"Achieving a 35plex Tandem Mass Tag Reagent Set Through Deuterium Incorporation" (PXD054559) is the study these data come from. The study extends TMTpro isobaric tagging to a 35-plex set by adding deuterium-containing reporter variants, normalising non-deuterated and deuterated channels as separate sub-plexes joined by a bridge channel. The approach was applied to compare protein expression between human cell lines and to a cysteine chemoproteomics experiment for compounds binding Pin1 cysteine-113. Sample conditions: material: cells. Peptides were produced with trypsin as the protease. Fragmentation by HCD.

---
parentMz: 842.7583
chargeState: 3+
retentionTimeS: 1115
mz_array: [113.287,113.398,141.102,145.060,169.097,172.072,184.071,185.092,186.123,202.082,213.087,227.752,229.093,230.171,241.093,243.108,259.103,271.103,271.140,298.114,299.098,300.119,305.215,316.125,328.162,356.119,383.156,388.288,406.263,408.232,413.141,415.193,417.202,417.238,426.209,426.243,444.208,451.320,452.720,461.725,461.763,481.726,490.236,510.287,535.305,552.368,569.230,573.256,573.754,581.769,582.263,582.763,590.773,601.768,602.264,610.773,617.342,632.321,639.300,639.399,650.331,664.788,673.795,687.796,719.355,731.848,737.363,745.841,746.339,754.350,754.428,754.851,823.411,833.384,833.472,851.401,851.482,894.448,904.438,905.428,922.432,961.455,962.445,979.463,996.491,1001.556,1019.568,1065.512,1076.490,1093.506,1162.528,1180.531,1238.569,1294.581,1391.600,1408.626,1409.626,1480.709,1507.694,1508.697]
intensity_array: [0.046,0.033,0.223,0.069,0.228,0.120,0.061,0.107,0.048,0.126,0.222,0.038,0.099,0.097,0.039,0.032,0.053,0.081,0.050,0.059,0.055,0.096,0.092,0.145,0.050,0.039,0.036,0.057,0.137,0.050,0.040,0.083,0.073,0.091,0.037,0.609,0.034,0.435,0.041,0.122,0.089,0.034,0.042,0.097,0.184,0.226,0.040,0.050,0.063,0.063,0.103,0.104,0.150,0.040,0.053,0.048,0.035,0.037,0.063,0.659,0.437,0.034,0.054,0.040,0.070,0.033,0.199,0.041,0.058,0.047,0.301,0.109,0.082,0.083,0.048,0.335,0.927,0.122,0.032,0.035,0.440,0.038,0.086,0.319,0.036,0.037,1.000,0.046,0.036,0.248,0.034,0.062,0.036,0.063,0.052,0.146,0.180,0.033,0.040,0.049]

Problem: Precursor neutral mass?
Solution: Applying (m/z − 1.00728) × 3 yields 2525.253 Da.

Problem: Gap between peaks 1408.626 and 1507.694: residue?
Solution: Gap 99.068: valine (V), residue mass 99.068.

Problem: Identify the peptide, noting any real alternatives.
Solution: [TMTpro]-TEDSNAGNSGGNVPAPDSTK[TMTpro] [99%]

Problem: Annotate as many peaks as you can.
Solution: 141.102 int(PA-CO), 145.060 int(SG), 169.097 int(PA), 172.072 int(GN), 184.071 int(SN-H2O), 185.092 int(PD-CO), 202.082 int(SN), 213.087 int(PD), 229.093 int(GGN), 241.093 int(GNS-H2O), 243.108 int(NAG), 259.103 int(GNS), 271.140 int(GNV), 300.119 int(PDS), 305.215 tag ion, 316.125 int(GNSG), 328.162 int(GGNV), 406.263 b1+, 417.238 y5-H2O++, 426.243 y5++, 451.320 y1+, 461.763 y6++, 510.287 y7++, 535.305 b2+, 552.368 y2+, 632.321 b3-H2O+, 639.399 y3+, 650.331 b3+, 719.355 b4-H2O+, 737.363 b4+, 754.428 y4+, 823.411 a5+, 833.472 y5-H2O+, 851.401 b5+, 851.482 y5+, 904.438 b6-H2O+, 961.455 b7-H2O+, 962.445 b7-NH3+, 979.463 b7+, 996.491 y18++, 1001.556 y7-H2O+, 1019.568 y7+, 1065.512 a8+, 1076.490 b8-NH3+, 1093.506 b8+, 1162.528 b9-H2O+, 1180.531 b9+, 1294.581 b11+, 1391.600 b12-NH3+, 1408.626 b12+, 1409.626 b12+ isotope, 1507.694 b13+, 1508.697 b13+ isotope

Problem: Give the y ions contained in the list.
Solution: y1, y2, y3, y4, y5, y6, y7 and y18.